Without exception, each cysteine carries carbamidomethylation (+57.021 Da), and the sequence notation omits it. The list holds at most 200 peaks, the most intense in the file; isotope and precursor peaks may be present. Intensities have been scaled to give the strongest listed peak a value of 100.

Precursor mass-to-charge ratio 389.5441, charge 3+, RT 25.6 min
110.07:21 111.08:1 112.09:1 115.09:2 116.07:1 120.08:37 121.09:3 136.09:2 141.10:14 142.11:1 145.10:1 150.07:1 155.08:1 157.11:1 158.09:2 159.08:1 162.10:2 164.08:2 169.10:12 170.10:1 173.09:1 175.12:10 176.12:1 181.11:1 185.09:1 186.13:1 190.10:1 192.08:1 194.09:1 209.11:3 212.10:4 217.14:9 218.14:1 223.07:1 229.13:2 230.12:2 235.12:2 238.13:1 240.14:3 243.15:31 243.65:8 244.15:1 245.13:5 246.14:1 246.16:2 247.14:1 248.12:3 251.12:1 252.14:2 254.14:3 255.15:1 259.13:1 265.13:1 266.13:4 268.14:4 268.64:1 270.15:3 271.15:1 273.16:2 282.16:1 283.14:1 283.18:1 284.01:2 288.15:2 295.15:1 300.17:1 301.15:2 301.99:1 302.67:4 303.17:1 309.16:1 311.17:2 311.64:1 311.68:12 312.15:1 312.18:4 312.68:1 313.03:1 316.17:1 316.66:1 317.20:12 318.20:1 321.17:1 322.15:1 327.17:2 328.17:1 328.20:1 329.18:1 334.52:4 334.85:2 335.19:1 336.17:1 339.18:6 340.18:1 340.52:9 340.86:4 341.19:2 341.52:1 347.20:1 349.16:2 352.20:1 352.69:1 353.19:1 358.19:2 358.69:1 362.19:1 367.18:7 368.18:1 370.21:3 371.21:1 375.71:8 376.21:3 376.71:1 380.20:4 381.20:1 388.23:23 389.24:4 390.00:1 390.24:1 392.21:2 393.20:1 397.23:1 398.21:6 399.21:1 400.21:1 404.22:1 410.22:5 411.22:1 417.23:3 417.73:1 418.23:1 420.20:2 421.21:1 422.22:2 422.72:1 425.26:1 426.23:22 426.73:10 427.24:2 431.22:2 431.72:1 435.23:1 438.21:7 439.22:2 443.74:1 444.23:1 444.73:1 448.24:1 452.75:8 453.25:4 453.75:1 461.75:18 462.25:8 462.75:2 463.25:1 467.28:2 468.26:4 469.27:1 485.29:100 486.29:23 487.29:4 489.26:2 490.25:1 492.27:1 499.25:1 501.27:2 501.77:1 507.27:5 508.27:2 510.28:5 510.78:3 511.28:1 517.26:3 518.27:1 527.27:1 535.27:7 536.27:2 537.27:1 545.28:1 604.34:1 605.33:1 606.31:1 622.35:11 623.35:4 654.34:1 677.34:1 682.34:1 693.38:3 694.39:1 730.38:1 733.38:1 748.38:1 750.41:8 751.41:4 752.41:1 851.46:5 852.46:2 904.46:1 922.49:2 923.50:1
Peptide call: FPATGAHPAAAR (0.99)
Chemical formula: C52H79N17O14
Error: +9.6 ppm
Share of listed intensity explained: 78%
Neutral mass: 1165.610 Da
Residues the ladder does not order: P8-A9
Ion assignments: 110.07 -> imm H, 111.08 -> imm H M+1, 112.09 -> imm R-NH3, 120.08 -> imm F, 121.09 -> imm F M+1, 141.10 -> internal-PA-CO, 142.11 -> internal-PA-CO M+1, 145.10 -> internal-AT-CO, 155.08 -> internal-AT-H2O, 157.11 -> y1-H2O, 158.09 -> y1-NH3, 159.08 -> internal-TG, 169.10 -> internal-PA, 170.10 -> internal-PA M+1, 173.09 -> internal-AT, 175.12 -> y1, 176.12 -> y1 M+1, 181.11 -> internal-AH-CO, 209.11 -> internal-AH, 212.10 -> internal-ATG-H2O, 217.14 -> a2, 218.14 -> a2 M+1, 229.13 -> y2-NH3, 230.12 -> internal-ATG, 235.12 -> internal-HP, 240.14 -> internal-PAA, 243.15 -> y5++, 243.65 -> y5++ M+1, 244.15 -> y5++ M+2, 245.13 -> b2, 246.14 -> b2 M+1, 246.16 -> y2, 252.14 -> internal-PAT-H2O, 266.13 -> internal-GAH, 270.15 -> internal-PAT, 271.15 -> internal-PAT M+1, 300.17 -> y3-NH3, 301.15 -> internal-ATGA, 311.17 -> internal-PAAA, 311.68 -> y6++, 312.18 -> y6++ M+1, 312.68 -> y6++ M+2, 316.17 -> b3, 317.20 -> y3, 318.20 -> y3 M+1, 327.17 -> internal-PATG, 328.17 -> internal-PATG M+1, 340.52 -> y11+++, 340.86 -> y11+++ M+1, 341.19 -> y11+++ M+2, 341.52 -> y11+++ M+3, 347.20 -> y7++, 367.18 -> internal-TGAH, 368.18 -> internal-TGAH M+1, 375.71 -> y8++, 376.21 -> y8++ M+1, 376.71 -> y8++ M+2, 398.21 -> internal-PATGA, 399.21 -> internal-PATGA M+1, 400.21 -> internal-PATGA M+2, 417.23 -> y9-H2O++, 417.73 -> y9-H2O++ M+1, 418.23 -> y9-H2O++ M+2, 426.23 -> y9++, 426.73 -> y9++ M+1, 427.24 -> y9++ M+2, 452.75 -> y10-H2O++, 453.25 -> y10-H2O++ M+1, 453.75 -> y10-H2O++ M+2, 461.75 -> y10++, 462.25 -> y10++ M+1, 462.75 -> y10++ M+2, 463.25 -> y10++ M+3, 468.26 -> y5-NH3, 469.27 -> y5-NH3 M+1, 485.29 -> y5, 486.29 -> y5 M+1, 487.29 -> y5 M+2, 501.27 -> y11-H2O++, 501.77 -> y11-H2O++ M+1, 510.28 -> y11++, 510.78 -> y11++ M+1, 511.28 -> y11++ M+2, 527.27 -> b6-H2O, 535.27 -> internal-PATGAH, 536.27 -> internal-PATGAH M+1, 537.27 -> internal-PATGAH M+2, 545.28 -> b6, 622.35 -> y6, 623.35 -> y6 M+1, 654.34 -> a7, 682.34 -> b7, 693.38 -> y7, 694.39 -> y7 M+1, 733.38 -> y8-NH3, 750.41 -> y8, 751.41 -> y8 M+1, 752.41 -> y8 M+2, 851.46 -> y9, 852.46 -> y9 M+1, 922.49 -> y10

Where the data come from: Derived from Homo sapiens. Protein cleavage by trypsin. Peptide fragmentation: HCD.